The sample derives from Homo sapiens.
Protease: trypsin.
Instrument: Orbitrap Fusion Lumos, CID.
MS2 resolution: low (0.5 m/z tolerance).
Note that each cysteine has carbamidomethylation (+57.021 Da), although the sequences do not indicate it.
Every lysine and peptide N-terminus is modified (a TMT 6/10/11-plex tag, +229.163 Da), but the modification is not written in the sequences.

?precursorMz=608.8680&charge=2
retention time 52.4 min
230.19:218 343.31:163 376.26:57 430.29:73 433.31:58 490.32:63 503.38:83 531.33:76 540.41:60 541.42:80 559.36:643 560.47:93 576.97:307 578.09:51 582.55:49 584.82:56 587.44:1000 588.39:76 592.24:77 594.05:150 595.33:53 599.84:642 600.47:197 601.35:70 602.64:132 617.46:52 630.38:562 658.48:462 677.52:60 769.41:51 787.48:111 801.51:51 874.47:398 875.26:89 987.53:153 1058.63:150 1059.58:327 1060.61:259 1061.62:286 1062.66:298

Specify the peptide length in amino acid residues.
8 residues long.

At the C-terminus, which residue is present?
Lysine, i.e. K.

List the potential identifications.
LSEAPGGK
Estimated confidence: 99%

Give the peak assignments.
376.26 is y1; 433.31 is y2; 490.32 is y3; 587.44 is y4; 658.48 is y5; 787.48 is y6; 874.47 is y7; 343.31 is b1; 430.29 is b2; 559.36 is b3; 630.38 is b4; 769.41 is y6-H2O; 541.42 is b3-H2O; 531.33 is a3; 599.84 is parent-H2O 2+; 560.47 is b3 M+1; 588.39 is y4 M+1

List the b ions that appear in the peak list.
b1, b2, b3 and b4.

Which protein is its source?
Genetic suppressor element 1 (GSE1, Q14687), residues 976 to 983.